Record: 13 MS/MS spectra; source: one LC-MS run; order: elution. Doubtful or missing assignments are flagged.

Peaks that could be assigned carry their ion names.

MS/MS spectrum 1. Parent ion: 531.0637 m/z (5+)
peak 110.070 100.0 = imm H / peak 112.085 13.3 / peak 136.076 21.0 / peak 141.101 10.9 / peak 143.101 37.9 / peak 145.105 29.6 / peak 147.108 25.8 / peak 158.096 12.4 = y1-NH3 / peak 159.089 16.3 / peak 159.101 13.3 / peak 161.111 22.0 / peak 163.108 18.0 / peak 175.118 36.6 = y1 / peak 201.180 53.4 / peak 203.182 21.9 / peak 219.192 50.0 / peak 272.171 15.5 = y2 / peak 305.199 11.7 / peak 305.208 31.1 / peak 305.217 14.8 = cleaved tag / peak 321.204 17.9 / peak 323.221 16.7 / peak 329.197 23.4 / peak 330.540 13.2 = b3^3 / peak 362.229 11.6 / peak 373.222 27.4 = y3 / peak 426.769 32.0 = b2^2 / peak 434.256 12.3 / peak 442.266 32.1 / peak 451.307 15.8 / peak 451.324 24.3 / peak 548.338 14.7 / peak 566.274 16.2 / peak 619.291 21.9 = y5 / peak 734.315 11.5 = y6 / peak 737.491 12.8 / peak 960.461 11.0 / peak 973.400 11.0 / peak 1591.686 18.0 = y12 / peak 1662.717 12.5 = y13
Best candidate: (+304.21)-K(+304.21)DHAC(+57.02)WERPEDMDTPR
Probability correct: 99%
Measured neutral mass: 2650.282 Da
Order not fixed by the main ion series: K1-D2, C5-E10, M12-D13

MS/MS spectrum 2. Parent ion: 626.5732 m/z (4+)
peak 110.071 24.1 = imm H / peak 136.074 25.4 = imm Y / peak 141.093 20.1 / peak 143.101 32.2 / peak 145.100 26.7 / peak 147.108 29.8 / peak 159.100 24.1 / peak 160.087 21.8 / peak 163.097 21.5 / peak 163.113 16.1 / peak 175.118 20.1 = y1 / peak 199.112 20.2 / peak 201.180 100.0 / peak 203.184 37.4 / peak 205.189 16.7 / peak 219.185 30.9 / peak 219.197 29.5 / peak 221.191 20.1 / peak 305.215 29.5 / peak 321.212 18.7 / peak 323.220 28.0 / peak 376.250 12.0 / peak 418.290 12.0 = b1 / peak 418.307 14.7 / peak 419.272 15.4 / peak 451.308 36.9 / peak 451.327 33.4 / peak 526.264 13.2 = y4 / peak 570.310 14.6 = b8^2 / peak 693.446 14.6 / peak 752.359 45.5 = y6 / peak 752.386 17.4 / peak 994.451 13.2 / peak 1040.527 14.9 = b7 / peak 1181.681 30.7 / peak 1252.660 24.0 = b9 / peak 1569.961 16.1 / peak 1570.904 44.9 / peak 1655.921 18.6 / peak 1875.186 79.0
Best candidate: (+304.21)-LSGHDPEVLPTETAPEYSTR
Probability correct: 90%
Measured neutral mass: 2502.264 Da
Order not fixed by the main ion series: S2-E7, P10-A14, P15-E16, Y17-T19

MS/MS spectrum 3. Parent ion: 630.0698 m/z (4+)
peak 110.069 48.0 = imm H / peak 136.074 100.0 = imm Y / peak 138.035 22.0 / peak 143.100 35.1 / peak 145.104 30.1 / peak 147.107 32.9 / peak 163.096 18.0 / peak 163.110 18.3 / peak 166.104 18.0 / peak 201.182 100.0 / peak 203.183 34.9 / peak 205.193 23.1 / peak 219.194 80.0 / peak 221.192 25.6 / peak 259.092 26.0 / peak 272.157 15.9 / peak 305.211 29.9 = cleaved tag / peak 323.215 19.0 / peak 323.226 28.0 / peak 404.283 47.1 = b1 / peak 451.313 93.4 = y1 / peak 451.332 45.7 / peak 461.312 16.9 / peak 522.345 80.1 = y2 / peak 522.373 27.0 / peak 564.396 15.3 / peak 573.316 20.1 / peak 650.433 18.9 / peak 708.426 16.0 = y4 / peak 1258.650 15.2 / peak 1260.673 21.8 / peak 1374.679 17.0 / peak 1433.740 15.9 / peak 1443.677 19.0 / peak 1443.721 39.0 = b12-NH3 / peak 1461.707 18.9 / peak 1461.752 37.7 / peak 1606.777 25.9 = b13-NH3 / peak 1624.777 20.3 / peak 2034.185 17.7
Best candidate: (+304.21)-VFVATHANGDGSYADDAAK(+304.21)
Probability correct: 60%
Other possibilities: other, probability 40%
Measured neutral mass: 2516.250 Da

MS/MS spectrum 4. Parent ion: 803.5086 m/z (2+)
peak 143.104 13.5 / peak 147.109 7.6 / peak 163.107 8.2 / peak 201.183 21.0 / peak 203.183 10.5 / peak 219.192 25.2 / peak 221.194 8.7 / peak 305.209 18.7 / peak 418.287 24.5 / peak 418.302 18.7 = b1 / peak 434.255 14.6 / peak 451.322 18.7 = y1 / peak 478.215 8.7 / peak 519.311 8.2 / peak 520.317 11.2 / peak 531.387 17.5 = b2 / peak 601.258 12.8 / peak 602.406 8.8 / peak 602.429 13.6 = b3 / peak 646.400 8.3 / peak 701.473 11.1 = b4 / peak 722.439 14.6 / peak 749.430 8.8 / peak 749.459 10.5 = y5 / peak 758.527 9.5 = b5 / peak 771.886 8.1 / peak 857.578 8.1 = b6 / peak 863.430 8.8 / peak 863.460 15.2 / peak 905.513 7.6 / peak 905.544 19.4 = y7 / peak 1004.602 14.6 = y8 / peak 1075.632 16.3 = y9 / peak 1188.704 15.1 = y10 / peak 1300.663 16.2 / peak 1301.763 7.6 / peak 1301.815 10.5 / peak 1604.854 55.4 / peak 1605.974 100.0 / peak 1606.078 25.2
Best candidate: (+304.21)-LIAVGVGGPSK(+304.21)
Probability correct: 99%
Measured neutral mass: 1605.003 Da
Order not fixed by the main ion series: G7-S10

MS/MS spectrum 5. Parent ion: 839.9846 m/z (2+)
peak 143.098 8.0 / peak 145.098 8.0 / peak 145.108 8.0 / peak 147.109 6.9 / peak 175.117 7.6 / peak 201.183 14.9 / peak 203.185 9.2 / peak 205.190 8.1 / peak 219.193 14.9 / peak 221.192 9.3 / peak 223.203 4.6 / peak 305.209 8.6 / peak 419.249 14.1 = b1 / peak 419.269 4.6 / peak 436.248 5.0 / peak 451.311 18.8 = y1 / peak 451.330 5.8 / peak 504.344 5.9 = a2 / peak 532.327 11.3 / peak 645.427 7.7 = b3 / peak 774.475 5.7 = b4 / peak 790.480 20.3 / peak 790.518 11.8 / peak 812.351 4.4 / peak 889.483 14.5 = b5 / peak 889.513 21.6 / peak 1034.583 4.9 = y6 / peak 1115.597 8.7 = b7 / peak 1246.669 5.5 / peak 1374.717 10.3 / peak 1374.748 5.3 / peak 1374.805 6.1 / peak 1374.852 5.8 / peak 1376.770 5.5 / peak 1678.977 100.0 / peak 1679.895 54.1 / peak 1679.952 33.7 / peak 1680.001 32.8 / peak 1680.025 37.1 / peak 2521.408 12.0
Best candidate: (+304.21)-NILEDPELK(+304.21)
Probability correct: 90%
Taxon: Arachis hypogaea
Measured neutral mass: 1677.955 Da
Order not fixed by the main ion series: P6-E7

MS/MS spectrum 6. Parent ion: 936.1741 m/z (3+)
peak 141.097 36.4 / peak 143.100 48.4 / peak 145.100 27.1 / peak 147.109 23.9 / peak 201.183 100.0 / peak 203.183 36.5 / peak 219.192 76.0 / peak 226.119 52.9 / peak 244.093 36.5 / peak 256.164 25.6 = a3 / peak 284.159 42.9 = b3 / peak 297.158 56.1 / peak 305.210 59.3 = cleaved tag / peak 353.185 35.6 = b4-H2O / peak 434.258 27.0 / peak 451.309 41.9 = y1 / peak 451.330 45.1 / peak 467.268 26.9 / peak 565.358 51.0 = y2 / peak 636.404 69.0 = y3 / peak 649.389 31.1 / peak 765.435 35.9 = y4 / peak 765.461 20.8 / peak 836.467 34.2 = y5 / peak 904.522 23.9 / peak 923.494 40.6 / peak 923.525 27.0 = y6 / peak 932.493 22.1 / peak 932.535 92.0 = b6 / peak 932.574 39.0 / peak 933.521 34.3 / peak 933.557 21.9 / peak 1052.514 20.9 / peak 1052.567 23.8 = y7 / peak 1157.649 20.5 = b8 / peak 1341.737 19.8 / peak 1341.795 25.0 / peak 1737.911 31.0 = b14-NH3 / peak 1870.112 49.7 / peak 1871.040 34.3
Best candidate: (+42.01)-AGLSEK(+304.21)PQALGIDQESAEANK(+304.21)
Probability correct: 99%
Measured neutral mass: 2805.500 Da
Order not fixed by the main ion series: A1-L3, S4-K6, P7-Q8, A9-Q14

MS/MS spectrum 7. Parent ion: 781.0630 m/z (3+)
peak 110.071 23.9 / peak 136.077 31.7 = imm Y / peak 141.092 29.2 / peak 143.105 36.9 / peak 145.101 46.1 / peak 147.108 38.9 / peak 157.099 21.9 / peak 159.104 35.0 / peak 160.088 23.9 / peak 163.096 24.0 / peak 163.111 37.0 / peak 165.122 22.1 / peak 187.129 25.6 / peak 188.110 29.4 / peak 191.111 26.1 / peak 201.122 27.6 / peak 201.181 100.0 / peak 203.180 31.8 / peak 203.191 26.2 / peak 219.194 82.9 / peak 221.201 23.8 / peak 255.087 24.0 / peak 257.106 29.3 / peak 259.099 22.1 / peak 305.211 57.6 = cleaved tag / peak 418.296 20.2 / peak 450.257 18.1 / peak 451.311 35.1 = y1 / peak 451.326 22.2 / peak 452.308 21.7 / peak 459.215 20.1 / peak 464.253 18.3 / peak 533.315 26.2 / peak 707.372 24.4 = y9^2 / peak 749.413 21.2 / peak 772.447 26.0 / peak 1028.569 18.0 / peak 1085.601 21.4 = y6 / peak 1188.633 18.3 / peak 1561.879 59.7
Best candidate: (+304.21)-SFEEMAQEADEYRK(+304.21)
Probability correct: 60%
Other possibilities: other, probability 40%
Measured neutral mass: 2340.167 Da

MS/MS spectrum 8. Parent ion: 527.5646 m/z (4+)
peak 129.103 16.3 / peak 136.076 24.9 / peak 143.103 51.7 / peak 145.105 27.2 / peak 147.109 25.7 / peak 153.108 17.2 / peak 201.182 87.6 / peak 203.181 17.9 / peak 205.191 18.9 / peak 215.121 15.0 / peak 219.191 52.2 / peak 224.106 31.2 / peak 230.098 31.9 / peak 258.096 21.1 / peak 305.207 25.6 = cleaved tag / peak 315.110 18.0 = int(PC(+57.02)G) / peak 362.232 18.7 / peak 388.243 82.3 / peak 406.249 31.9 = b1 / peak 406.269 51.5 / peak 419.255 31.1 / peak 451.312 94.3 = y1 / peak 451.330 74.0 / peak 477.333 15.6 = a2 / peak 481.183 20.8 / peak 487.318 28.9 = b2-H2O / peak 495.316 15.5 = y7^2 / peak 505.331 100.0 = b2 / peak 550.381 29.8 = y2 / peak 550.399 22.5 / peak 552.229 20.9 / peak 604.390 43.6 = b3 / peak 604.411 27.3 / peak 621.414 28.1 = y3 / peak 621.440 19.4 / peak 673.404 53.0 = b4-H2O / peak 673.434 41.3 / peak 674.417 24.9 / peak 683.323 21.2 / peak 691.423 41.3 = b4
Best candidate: (+304.21)-TVVSIPC(+57.02)GPSALAVK(+304.21)
Probability correct: 99%
Measured neutral mass: 2106.229 Da
Order not fixed by the main ion series: I5-G8, P9-L12

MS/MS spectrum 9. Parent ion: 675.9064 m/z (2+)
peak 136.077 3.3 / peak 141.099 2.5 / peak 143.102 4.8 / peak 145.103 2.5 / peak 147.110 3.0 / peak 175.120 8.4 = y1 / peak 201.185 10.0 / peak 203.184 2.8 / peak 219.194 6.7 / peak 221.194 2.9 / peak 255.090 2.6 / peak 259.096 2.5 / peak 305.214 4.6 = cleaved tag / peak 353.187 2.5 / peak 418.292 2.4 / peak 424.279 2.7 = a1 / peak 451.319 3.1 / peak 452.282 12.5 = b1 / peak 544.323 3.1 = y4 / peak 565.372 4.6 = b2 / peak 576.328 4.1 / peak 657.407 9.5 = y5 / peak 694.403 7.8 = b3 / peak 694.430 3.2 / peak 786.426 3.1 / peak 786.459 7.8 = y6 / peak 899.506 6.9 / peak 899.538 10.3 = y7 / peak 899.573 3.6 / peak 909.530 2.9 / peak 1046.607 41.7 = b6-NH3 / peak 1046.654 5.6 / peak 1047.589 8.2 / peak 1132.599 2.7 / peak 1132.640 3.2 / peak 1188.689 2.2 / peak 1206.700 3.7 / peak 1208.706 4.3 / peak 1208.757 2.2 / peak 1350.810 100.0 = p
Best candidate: (+304.21)-FLEIQQLR
Probability correct: 99%
Measured neutral mass: 1349.798 Da
Order not fixed by the main ion series: Q5-L7

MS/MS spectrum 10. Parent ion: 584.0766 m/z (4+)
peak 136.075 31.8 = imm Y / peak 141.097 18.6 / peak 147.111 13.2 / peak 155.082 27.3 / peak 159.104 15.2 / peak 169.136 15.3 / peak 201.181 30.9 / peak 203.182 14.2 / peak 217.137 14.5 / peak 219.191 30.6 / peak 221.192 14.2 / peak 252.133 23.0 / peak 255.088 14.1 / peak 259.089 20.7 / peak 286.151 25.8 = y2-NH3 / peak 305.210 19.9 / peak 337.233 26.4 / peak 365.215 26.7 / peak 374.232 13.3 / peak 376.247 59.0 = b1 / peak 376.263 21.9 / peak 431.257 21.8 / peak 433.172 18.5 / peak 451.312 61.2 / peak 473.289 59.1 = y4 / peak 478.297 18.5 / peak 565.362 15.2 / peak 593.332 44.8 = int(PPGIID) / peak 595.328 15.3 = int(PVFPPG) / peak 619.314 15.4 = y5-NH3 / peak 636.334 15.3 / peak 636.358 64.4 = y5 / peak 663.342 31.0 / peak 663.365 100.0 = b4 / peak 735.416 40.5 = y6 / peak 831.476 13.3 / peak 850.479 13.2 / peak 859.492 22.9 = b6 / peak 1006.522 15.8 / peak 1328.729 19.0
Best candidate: (+304.21)-AATDPVFPPGIIDVYGIQR
Probability correct: 90%
Measured neutral mass: 2332.277 Da
Order not fixed by the main ion series: A2-D4, P5-V6, F7-D13, G16-R19

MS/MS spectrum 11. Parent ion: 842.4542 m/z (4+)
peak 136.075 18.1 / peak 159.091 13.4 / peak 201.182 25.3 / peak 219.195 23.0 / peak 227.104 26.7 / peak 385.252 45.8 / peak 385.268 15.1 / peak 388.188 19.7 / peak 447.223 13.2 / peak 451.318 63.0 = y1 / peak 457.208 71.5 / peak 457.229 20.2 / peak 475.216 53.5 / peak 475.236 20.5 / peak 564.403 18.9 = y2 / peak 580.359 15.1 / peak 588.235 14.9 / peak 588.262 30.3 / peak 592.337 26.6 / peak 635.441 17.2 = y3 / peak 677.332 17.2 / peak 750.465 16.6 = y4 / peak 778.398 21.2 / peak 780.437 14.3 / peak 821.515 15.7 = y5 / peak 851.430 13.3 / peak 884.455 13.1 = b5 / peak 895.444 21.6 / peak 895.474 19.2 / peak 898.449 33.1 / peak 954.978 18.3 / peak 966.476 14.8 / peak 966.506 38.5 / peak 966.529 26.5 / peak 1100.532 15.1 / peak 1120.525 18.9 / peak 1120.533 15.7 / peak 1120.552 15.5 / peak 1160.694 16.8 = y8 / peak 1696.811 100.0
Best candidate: (+304.21)-NQEAHTNGPVLDDVLLADPEIADAIK(+304.21)
Probability correct: 90%
Measured neutral mass: 3365.788 Da
Order not fixed by the main ion series: N1-H5, T6-D18, P19-I21

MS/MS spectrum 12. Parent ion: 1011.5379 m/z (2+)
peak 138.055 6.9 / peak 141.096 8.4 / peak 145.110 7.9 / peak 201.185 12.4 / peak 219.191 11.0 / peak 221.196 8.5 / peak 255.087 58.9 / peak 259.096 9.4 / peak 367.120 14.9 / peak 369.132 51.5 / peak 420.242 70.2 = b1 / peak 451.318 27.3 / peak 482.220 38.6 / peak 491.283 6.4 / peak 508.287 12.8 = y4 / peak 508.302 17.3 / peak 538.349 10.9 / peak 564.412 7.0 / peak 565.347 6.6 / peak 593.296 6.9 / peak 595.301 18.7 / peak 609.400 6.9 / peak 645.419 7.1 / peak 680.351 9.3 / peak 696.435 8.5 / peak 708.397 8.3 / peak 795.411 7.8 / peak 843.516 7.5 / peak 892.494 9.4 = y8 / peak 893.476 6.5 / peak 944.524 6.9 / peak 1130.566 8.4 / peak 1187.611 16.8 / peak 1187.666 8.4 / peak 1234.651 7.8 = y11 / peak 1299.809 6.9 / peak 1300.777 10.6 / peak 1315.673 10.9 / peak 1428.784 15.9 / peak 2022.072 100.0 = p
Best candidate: (+304.21)-DPASLLNDLVGDGIYR
Probability correct: 80%
Other possibilities: (+304.21)-DGRGTTDAYC(+57.02)VAK(+304.21), probability 5%; other, probability 15%
Measured neutral mass: 2021.061 Da

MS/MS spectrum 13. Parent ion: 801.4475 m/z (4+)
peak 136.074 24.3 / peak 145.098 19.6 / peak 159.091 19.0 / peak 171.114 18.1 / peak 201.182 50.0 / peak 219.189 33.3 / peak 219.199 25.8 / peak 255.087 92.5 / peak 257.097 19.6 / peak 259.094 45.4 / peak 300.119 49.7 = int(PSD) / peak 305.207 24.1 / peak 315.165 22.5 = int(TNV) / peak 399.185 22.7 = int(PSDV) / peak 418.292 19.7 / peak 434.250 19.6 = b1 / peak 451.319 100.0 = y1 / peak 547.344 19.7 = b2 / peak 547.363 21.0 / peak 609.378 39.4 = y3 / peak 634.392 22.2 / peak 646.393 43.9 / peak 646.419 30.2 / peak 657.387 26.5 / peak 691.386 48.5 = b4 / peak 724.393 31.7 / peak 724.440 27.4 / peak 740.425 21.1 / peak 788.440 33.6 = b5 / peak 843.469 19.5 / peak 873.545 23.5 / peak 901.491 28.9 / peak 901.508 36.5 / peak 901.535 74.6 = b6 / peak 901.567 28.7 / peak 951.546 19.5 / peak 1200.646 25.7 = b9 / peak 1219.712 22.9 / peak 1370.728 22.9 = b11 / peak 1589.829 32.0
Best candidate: (+304.21)-ELSGPLPSDVAVELTNVLNNLNGTK(+304.21)
Probability correct: 90%
Measured neutral mass: 3201.761 Da
Order not fixed by the main ion series: S3-G4, P7-D9, V10-A11, V12-N22, G23-T24

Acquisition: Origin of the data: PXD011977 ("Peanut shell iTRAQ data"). The sample is from Arachis hypogaea. Sample details: run type: fraction series; material: shell; extract: high-pH reversed-phase peptide fraction; itraq channels: mixed treatment conditions. Protein cleavage by trypsin. Instrument = TripleTOF 5600.